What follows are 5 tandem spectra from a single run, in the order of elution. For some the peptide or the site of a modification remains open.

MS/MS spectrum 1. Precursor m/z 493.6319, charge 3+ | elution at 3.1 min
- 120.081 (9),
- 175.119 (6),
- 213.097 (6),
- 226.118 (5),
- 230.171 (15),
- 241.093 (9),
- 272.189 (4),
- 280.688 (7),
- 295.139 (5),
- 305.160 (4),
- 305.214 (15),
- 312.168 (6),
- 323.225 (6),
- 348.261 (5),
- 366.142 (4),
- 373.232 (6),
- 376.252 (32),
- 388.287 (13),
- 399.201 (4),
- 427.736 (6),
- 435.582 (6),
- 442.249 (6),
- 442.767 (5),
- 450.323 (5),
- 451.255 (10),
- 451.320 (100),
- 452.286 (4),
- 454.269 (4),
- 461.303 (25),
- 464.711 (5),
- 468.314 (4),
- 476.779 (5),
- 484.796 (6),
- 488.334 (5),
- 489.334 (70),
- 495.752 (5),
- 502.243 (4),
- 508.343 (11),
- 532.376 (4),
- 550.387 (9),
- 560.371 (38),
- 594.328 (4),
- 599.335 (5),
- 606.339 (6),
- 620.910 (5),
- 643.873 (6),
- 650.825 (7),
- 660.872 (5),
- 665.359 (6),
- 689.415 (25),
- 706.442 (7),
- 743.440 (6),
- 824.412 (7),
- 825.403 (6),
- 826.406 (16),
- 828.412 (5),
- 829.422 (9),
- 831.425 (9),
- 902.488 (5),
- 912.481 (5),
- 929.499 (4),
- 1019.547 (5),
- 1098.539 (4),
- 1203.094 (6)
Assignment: [TMTpro]-ALAENS[Dehydrated]GVK[TMTpro]
Assignment confidence: highly likely
Alternatives: none
Monoisotopic mass: 1477.8750 Da
What each peak is:
- 120.081 (9) ?,
- 175.119 (6) ?,
- 213.097 (6) ?,
- 226.118 (5) internal-S[Dehydrated]GV,
- 230.171 (15) ?,
- 241.093 (9) internal-NS[Dehydrated]G,
- 272.189 (4) ?,
- 280.688 (7) ?,
- 295.139 (5) ?,
- 305.160 (4) ?,
- 305.214 (15) whole tag,
- 312.168 (6) ?,
- 323.225 (6) ?,
- 348.261 (5) ?,
- 366.142 (4) ?,
- 373.232 (6) ?,
- 376.252 (32) b1,
- 388.287 (13) ?,
- 399.201 (4) ?,
- 427.736 (6) ?,
- 435.582 (6) ?,
- 442.249 (6) ?,
- 442.767 (5) ?,
- 450.323 (5) ?,
- 451.255 (10) y6-18^2,
- 451.320 (100) y1,
- 452.286 (4) ?,
- 454.269 (4) ?,
- 461.303 (25) ?,
- 464.711 (5) ?,
- 468.314 (4) ?,
- 476.779 (5) ?,
- 484.796 (6) ?,
- 488.334 (5) ?,
- 489.334 (70) b2,
- 495.752 (5) ?,
- 502.243 (4) ?,
- 508.343 (11) ?,
- 532.376 (4) a3,
- 550.387 (9) y2,
- 560.371 (38) b3,
- 594.328 (4) ?,
- 599.335 (5) ?,
- 606.339 (6) ?,
- 620.910 (5) ?,
- 643.873 (6) ?,
- 650.825 (7) ?,
- 660.872 (5) ?,
- 665.359 (6) ?,
- 689.415 (25) b4,
- 706.442 (7) ?,
- 743.440 (6) ?,
- 824.412 (7) ?,
- 825.403 (6) ?,
- 826.406 (16) ?,
- 828.412 (5) ?,
- 829.422 (9) ?,
- 831.425 (9) ?,
- 902.488 (5) y6-17,
- 912.481 (5) b7-17,
- 929.499 (4) b7,
- 1019.547 (5) ?,
- 1098.539 (4) ?,
- 1203.094 (6) ?

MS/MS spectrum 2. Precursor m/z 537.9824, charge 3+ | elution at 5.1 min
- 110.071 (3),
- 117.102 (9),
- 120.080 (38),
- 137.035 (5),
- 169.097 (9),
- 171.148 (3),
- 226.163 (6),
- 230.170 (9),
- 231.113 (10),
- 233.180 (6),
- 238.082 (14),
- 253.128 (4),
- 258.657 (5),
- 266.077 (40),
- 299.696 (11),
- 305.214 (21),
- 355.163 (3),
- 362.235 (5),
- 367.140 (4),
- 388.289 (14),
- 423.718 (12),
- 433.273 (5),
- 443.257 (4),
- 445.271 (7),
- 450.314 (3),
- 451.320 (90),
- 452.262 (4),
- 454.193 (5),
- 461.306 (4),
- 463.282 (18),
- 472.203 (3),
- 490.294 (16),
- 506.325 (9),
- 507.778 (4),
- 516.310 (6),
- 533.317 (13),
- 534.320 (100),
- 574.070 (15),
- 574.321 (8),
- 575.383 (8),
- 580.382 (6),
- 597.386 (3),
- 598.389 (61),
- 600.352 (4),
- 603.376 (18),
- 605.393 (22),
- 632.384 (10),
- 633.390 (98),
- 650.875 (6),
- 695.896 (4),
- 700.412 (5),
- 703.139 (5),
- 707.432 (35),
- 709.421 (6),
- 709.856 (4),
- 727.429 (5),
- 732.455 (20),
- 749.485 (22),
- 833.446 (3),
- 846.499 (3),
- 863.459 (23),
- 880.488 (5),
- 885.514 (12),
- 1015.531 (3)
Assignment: [TMTpro]-GTAVVNGE[Dehydrated]FK[TMTpro]
Assignment confidence: less likely
Alternatives: none
What each peak is:
- 110.071 (3) ?,
- 117.102 (9) ?,
- 120.080 (38) imm(F),
- 137.035 (5) ?,
- 169.097 (9) ?,
- 171.148 (3) ?,
- 226.163 (6) y1^2,
- 230.170 (9) ?,
- 231.113 (10) ?,
- 233.180 (6) ?,
- 238.082 (14) ?,
- 253.128 (4) ?,
- 258.657 (5) ?,
- 266.077 (40) ?,
- 299.696 (11) y2^2,
- 305.214 (21) whole tag,
- 355.163 (3) ?,
- 362.235 (5) b1,
- 367.140 (4) ?,
- 388.289 (14) ?,
- 423.718 (12) ?,
- 433.273 (5) ?,
- 443.257 (4) ?,
- 445.271 (7) b2-18,
- 450.314 (3) ?,
- 451.320 (90) y1,
- 452.262 (4) ?,
- 454.193 (5) ?,
- 461.306 (4) ?,
- 463.282 (18) b2,
- 472.203 (3) ?,
- 490.294 (16) ?,
- 506.325 (9) a3,
- 507.778 (4) ?,
- 516.310 (6) b3-18,
- 533.317 (13) ?,
- 534.320 (100) b3,
- 574.070 (15) ?,
- 574.321 (8) ?,
- 575.383 (8) ?,
- 580.382 (6) ?,
- 597.386 (3) ?,
- 598.389 (61) y2,
- 600.352 (4) ?,
- 603.376 (18) ?,
- 605.393 (22) a4,
- 632.384 (10) ?,
- 633.390 (98) b4,
- 650.875 (6) ?,
- 695.896 (4) ?,
- 700.412 (5) ?,
- 703.139 (5) ?,
- 707.432 (35) ?,
- 709.421 (6) y3,
- 709.856 (4) ?,
- 727.429 (5) ?,
- 732.455 (20) b5,
- 749.485 (22) ?,
- 833.446 (3) ?,
- 846.499 (3) b6,
- 863.459 (23) y5-17,
- 880.488 (5) y5,
- 885.514 (12) b7-18,
- 1015.531 (3) ?

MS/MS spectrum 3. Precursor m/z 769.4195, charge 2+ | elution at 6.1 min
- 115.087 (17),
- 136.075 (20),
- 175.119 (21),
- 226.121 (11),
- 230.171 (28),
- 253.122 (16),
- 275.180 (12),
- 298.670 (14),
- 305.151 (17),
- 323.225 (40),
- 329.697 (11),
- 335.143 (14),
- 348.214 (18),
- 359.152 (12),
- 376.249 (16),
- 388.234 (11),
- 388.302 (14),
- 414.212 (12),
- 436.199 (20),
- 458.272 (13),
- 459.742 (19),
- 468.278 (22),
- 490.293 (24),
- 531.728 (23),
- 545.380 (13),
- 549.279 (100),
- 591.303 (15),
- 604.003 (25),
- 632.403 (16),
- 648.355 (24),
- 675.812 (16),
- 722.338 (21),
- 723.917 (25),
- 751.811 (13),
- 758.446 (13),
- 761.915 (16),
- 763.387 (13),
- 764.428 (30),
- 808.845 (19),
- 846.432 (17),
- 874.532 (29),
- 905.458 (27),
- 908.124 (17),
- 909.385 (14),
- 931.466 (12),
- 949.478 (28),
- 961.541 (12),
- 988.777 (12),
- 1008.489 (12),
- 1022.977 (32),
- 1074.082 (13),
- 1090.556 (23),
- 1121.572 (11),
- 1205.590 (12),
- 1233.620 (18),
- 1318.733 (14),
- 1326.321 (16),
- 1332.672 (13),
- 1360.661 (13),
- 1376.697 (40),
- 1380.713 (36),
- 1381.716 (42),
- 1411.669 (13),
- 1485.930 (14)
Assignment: [TMTpro]-ANVSVVDLTC[Carbamidomethyl]R
Assignment confidence: almost certain
Alternatives: none
Monoisotopic mass: 1536.8255 Da
What each peak is:
- 115.087 (17) ?,
- 136.075 (20) ?,
- 175.119 (21) y1,
- 226.121 (11) ?,
- 230.171 (28) ?,
- 253.122 (16) ?,
- 275.180 (12) ?,
- 298.670 (14) ?,
- 305.151 (17) ?,
- 323.225 (40) ?,
- 329.697 (11) ?,
- 335.143 (14) ?,
- 348.214 (18) ?,
- 359.152 (12) ?,
- 376.249 (16) b1,
- 388.234 (11) ?,
- 388.302 (14) ?,
- 414.212 (12) ?,
- 436.199 (20) y3,
- 458.272 (13) ?,
- 459.742 (19) ?,
- 468.278 (22) ?,
- 490.293 (24) b2,
- 531.728 (23) ?,
- 545.380 (13) ?,
- 549.279 (100) y4,
- 591.303 (15) ?,
- 604.003 (25) ?,
- 632.403 (16) ?,
- 648.355 (24) ?,
- 675.812 (16) ?,
- 722.338 (21) ?,
- 723.917 (25) ?,
- 751.811 (13) ?,
- 758.446 (13) b5-17,
- 761.915 (16) ?,
- 763.387 (13) y6,
- 764.428 (30) ?,
- 808.845 (19) ?,
- 846.432 (17) ?,
- 874.532 (29) b6,
- 905.458 (27) ?,
- 908.124 (17) ?,
- 909.385 (14) ?,
- 931.466 (12) y8-18,
- 949.478 (28) y8,
- 961.541 (12) ?,
- 988.777 (12) ?,
- 1008.489 (12) ?,
- 1022.977 (32) ?,
- 1074.082 (13) ?,
- 1090.556 (23) ?,
- 1121.572 (11) ?,
- 1205.590 (12) ?,
- 1233.620 (18) ?,
- 1318.733 (14) ?,
- 1326.321 (16) ?,
- 1332.672 (13) ?,
- 1360.661 (13) ?,
- 1376.697 (40) ?,
- 1380.713 (36) ?,
- 1381.716 (42) ?,
- 1411.669 (13) ?,
- 1485.930 (14) ?

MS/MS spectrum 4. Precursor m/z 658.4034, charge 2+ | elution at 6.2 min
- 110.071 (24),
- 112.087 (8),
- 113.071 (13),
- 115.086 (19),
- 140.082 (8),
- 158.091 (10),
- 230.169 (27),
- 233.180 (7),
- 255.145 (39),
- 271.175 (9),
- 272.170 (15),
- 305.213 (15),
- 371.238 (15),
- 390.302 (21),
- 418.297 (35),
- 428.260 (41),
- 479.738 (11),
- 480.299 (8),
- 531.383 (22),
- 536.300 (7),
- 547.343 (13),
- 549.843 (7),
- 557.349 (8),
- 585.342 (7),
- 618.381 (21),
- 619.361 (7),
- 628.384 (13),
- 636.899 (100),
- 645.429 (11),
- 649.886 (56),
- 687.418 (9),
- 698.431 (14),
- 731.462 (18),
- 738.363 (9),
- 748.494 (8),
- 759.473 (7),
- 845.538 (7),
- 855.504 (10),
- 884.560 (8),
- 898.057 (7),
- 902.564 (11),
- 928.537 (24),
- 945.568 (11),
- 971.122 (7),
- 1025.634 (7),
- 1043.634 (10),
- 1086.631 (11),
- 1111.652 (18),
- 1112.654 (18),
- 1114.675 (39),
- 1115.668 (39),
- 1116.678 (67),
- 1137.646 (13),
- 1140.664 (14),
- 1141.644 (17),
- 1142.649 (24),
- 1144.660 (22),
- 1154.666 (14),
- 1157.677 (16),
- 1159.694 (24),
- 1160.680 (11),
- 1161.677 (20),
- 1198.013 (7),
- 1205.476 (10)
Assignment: [TMTpro]-LAELR[Deamidated]GVPR
Assignment confidence: highly likely
Alternatives: none
Monoisotopic mass: 1314.7944 Da
What each peak is:
- 110.071 (24) ?,
- 112.087 (8) imm(R-17),
- 113.071 (13) ?,
- 115.086 (19) ?,
- 140.082 (8) ?,
- 158.091 (10) y1-17,
- 230.169 (27) ?,
- 233.180 (7) ?,
- 255.145 (39) y2-17,
- 271.175 (9) ?,
- 272.170 (15) y2,
- 305.213 (15) whole tag,
- 371.238 (15) y3,
- 390.302 (21) a1,
- 418.297 (35) b1,
- 428.260 (41) y4,
- 479.738 (11) ?,
- 480.299 (8) ?,
- 531.383 (22) ?,
- 536.300 (7) ?,
- 547.343 (13) ?,
- 549.843 (7) ?,
- 557.349 (8) ?,
- 585.342 (7) y5,
- 618.381 (21) b3,
- 619.361 (7) ?,
- 628.384 (13) ?,
- 636.899 (100) ?,
- 645.429 (11) ?,
- 649.886 (56) precursor-17^2,
- 687.418 (9) ?,
- 698.431 (14) y6,
- 731.462 (18) b4,
- 738.363 (9) ?,
- 748.494 (8) ?,
- 759.473 (7) ?,
- 845.538 (7) ?,
- 855.504 (10) ?,
- 884.560 (8) ?,
- 898.057 (7) ?,
- 902.564 (11) ?,
- 928.537 (24) b6-17,
- 945.568 (11) b6,
- 971.122 (7) ?,
- 1025.634 (7) ?,
- 1043.634 (10) ?,
- 1086.631 (11) ?,
- 1111.652 (18) ?,
- 1112.654 (18) ?,
- 1114.675 (39) ?,
- 1115.668 (39) ?,
- 1116.678 (67) ?,
- 1137.646 (13) ?,
- 1140.664 (14) ?,
- 1141.644 (17) ?,
- 1142.649 (24) ?,
- 1144.660 (22) ?,
- 1154.666 (14) ?,
- 1157.677 (16) ?,
- 1159.694 (24) ?,
- 1160.680 (11) ?,
- 1161.677 (20) ?,
- 1198.013 (7) ?,
- 1205.476 (10) ?

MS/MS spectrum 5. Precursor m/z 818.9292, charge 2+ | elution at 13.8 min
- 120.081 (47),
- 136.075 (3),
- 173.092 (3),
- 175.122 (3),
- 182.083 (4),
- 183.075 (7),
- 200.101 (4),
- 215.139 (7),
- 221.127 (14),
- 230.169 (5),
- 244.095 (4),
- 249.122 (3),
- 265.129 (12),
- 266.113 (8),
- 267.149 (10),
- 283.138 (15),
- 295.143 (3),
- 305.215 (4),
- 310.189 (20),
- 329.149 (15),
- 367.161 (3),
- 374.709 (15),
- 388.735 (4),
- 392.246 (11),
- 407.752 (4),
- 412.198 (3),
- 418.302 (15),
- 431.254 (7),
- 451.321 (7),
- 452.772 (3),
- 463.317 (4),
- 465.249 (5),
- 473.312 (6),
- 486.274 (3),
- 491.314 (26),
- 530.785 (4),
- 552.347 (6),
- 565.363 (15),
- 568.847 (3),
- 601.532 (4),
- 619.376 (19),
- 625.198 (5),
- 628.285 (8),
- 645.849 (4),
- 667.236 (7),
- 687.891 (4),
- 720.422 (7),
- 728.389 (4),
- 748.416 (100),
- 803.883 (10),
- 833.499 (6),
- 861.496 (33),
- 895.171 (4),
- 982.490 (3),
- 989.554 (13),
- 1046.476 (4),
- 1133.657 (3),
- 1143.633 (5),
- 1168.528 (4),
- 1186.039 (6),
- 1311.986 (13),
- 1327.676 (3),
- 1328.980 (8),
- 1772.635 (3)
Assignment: [TMTpro]-SVQEIQATFFY
Assignment confidence: almost certain
Alternatives: none
Monoisotopic mass: 1635.8469 Da
What each peak is:
- 120.081 (47) imm(F),
- 136.075 (3) imm(Y),
- 173.092 (3) internal-AT,
- 175.122 (3) ?,
- 182.083 (4) y1,
- 183.075 (7) ?,
- 200.101 (4) internal-QA,
- 215.139 (7) ?,
- 221.127 (14) internal-TF-28,
- 230.169 (5) ?,
- 244.095 (4) ?,
- 249.122 (3) internal-TF,
- 265.129 (12) ?,
- 266.113 (8) ?,
- 267.149 (10) internal-FF-28,
- 283.138 (15) ?,
- 295.143 (3) internal-FF,
- 305.215 (4) whole tag,
- 310.189 (20) ?,
- 329.149 (15) y2,
- 367.161 (3) ?,
- 374.709 (15) ?,
- 388.735 (4) ?,
- 392.246 (11) b1,
- 407.752 (4) ?,
- 412.198 (3) ?,
- 418.302 (15) ?,
- 431.254 (7) ?,
- 451.321 (7) ?,
- 452.772 (3) ?,
- 463.317 (4) a2,
- 465.249 (5) ?,
- 473.312 (6) b2-18,
- 486.274 (3) ?,
- 491.314 (26) b2,
- 530.785 (4) ?,
- 552.347 (6) ?,
- 565.363 (15) ?,
- 568.847 (3) ?,
- 601.532 (4) ?,
- 619.376 (19) b3,
- 625.198 (5) ?,
- 628.285 (8) ?,
- 645.849 (4) ?,
- 667.236 (7) ?,
- 687.891 (4) ?,
- 720.422 (7) a4,
- 728.389 (4) ?,
- 748.416 (100) b4,
- 803.883 (10) ?,
- 833.499 (6) a5,
- 861.496 (33) b5,
- 895.171 (4) ?,
- 982.490 (3) ?,
- 989.554 (13) b6,
- 1046.476 (4) ?,
- 1133.657 (3) ?,
- 1143.633 (5) b8-18,
- 1168.528 (4) ?,
- 1186.039 (6) ?,
- 1311.986 (13) ?,
- 1327.676 (3) ?,
- 1328.980 (8) ?,
- 1772.635 (3) ?

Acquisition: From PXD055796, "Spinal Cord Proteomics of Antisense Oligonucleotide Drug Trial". The biological source of the sample is Homo sapiens. Sample details: run type: fraction series; material: spinal cord tissue; extract: high-pH reversed-phase peptide fraction; fraction: 87. Digestion was done with trypsin. Mass spectrometer: Orbitrap Astral. Fragmentation method: HCD.